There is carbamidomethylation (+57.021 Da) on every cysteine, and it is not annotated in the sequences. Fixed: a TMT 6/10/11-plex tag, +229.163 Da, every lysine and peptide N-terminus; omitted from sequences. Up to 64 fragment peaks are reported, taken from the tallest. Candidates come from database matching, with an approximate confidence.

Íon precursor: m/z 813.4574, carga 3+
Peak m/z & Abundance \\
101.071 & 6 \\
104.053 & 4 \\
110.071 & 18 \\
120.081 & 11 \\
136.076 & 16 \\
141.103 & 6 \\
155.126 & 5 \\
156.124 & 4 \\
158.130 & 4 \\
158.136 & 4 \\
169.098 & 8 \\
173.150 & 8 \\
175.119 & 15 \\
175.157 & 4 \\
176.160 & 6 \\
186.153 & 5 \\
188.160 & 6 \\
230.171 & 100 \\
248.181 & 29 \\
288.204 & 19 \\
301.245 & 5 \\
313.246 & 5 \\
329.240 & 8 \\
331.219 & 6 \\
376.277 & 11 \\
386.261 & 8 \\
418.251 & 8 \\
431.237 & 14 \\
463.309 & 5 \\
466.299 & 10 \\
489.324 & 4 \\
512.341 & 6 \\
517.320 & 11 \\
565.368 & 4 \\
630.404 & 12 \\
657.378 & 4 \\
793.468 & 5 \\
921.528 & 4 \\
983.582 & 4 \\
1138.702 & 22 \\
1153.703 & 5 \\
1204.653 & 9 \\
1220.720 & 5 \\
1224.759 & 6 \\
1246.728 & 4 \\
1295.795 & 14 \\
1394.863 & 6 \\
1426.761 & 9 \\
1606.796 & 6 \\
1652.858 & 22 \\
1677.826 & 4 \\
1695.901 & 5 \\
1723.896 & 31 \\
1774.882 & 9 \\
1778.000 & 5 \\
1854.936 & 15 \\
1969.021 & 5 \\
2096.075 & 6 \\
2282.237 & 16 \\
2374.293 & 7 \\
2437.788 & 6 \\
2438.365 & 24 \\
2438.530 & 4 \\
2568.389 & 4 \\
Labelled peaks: intact tag at 230.17; parent at 2438.37; y6 at 1138.70; immonium Y at 136.08; b4 at 630.40; y1 at 376.28; immonium F at 120.08; b3 at 517.32; b2 at 418.25; immonium Q at 101.07; b1 at 331.22; b5 at 793.47; y2 at 463.31; a3 at 489.32; b6 at 921.53
Possible identities: {"TSVLYQYTDGKFNSK": "99%"}
Calculated mass: 2437.3462 Da | Precursor mass error: +1.7 ppm | From protein: Ras-related protein Rab-27A (RAB27A, P51159)

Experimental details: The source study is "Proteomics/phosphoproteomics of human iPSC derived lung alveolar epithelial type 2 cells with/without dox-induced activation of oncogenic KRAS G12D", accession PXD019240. The specimen is from Homo sapiens. Experimental condition: strain: iPSC line with NKX2-1 GFP and SFTPC tdTomato reporters; material: iPSC-derived alveolar epithelial type 2 cells; genotype: doxycycline-inducible KRAS G12D in AAVS1; extract: whole proteome; tmt mix: doxycycline vs vehicle. The peptides come from proteins digested with trypsin. Spectra from Q Exactive HF-X. Note that fragments of known charge are reported as if singly charged.